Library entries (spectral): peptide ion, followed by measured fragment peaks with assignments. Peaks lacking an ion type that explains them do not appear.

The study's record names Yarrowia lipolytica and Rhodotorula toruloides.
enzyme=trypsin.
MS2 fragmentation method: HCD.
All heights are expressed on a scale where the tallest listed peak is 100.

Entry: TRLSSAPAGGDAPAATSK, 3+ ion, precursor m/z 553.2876
129.10	4	y1-H2O
141.10	4	internal-AP-CO
169.10	8	internal-AP
226.12	7	internal-PAG
230.08	10	internal-GGD
287.66	10	y6++
308.67	6	b6++
335.19	7	y3
348.19	7	b7-H2O++
357.20	19	b7++
392.72	6	b8++
398.17	12	internal-PAGGD
406.23	6	y4
421.23	6	b9++
507.25	7	b11++
521.76	31	y12++
545.30	5	b5
574.32	50	y6
588.35	16	a6
598.32	5	b6-H2O
616.34	100	b6
645.36	15	y7
760.38	9	y8
784.43	22	b8
817.40	15	y9
841.45	7	b9
874.43	47	y10
945.46	24	y11
1013.49	9	b11
1084.53	7	b12
Confidence in the match: 99%

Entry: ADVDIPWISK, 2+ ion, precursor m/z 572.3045
129.10	5	y1-H2O
130.08	3	y1-NH3
147.11	5	y1
159.08	10	a2
159.09	2	imm(W)
173.13	2	internal-IS-CO
187.07	18	b2
187.11	8	internal-DV-CO
201.12	5	internal-IS
215.10	10	internal-DV
229.12	2	internal-DI
234.14	8	y2
256.14	2	internal-PW-CO
258.14	3	a3
284.14	9	internal-PW
286.14	8	b3
328.19	2	internal-VDI
330.13	6	internal-DVD
347.23	8	y3
372.23	2	y6++
383.15	5	b4-H2O
397.22	10	internal-IPW
401.17	25	b4
443.21	1	internal-DVDI
479.27	3	y8++
484.26	4	internal-PWIS
486.25	5	a5
510.31	2	internal-IPWI
512.25	2	internal-DIPW
514.25	6	b5
533.31	4	y4
563.29	2	precursor-H2O++
612.35	3	y5-H2O
630.36	100	y5
743.44	28	y6
858.47	69	y7
957.54	22	y8
1072.56	5	y9
Confidence in the match: 99%

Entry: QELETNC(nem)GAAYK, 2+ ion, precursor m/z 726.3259
129.07	2	internal-GA
129.10	8	y1-H2O
130.09	5	y1-NH3
136.08	7	imm(Y)
147.11	11	y1
215.14	3	internal-EL-CO
230.11	10	a2
240.10	10	b2-H2O
241.08	5	b2-NH3
243.13	9	internal-EL
258.11	14	b2
310.18	10	y2
353.18	4	b3-H2O
354.16	11	b3-NH3
371.19	4	b3
381.21	8	y3
452.25	4	y4
482.23	4	b4-H2O
483.20	2	b4-NH3
509.27	9	y5
584.25	4	b5-NH3
588.77	4	y10-H2O++
597.77	3	y10++
717.32	100	precursor-H2O++
737.32	9	y6
851.37	17	y7
935.38	3	y8-NH3
952.42	49	y8
1053.43	6	b9-H2O
1063.45	9	y9-H2O
1081.46	35	y9
1124.46	11	b10-H2O
1194.54	35	y10
1323.58	4	y11
Confidence in the match: 99%

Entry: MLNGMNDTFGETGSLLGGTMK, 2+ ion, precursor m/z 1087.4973
217.13	23	a2
245.13	12	b2
303.11	17	internal-NGM
436.22	11	y4
493.24	48	y5
606.33	28	y6
719.42	11	y7
863.46	26	y9
956.43	11	y19-H2O++
964.51	50	y10
1078.51	11	precursor-H2O++
1093.55	17	y11
1132.55	11	y12-H2O
1150.57	100	y12
1297.64	51	y13
1398.68	35	y14
1437.58	12	b14-H2O
1513.72	31	y15
1627.76	45	y16
1815.79	13	y18
Confidence in the match: 99%

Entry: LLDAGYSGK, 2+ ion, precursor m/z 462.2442
129.10	2	y1-H2O
136.08	3	imm(Y)
147.11	2	y1
199.18	59	a2
204.13	4	y2
227.18	15	b2
229.12	1	internal-LD
244.09	3	internal-DAG
273.16	1	y3-H2O
291.17	14	y3
342.20	6	b3
379.16	2	internal-AGYS
407.16	1	internal-DAGY
454.23	4	y4
511.25	12	y5
582.29	20	y6
679.31	3	y7-H2O
680.29	2	y7-NH3
697.32	100	y7
792.39	1	y8-H2O
810.40	25	y8
Confidence in the match: 99%